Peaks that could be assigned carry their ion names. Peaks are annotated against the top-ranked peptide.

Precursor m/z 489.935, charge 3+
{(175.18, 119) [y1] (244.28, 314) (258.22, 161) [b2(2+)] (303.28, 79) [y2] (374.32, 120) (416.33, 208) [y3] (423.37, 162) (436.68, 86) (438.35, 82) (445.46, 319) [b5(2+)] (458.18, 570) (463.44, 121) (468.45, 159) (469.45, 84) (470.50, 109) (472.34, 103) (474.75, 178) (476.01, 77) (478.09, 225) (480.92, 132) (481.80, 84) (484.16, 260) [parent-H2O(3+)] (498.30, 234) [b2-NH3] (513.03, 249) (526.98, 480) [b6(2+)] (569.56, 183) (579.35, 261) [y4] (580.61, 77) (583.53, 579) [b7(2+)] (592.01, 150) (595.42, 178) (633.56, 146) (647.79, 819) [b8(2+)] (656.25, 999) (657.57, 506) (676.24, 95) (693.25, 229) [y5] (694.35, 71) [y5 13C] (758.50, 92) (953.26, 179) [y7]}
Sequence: [+229.1629]-REPYNYLQR
Estimated confidence: high, 99%
PTMs: a TMT 6/10/11-plex tag on the N-terminus; Theoretical neutral mass: 1466.7833 Da; Share of listed intensity explained: 43%; Bond coverage: 6 of 8; Protein match: Prolyl 3-hydroxylase 3 (P3H3, Q8IVL6); Location: 154-162; Taxon: Homo sapiens; Precursor neutral mass: 1466.783 Da

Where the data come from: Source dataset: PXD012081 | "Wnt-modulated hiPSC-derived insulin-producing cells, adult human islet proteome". Origin (species): Homo sapiens. Recorded for this sample: run type: fraction series; material: hiPSC-derived pancreatic endocrine cells and adult pancreatic islets (mixed in TMT pool); extract: basic pH reversed-phase peptide fraction. Peptides were produced with trypsin as the protease. The mass spectrometer used was Orbitrap Fusion, with CID as the fragmentation method. The fragment scans are low resolution (about ±0.5 m/z).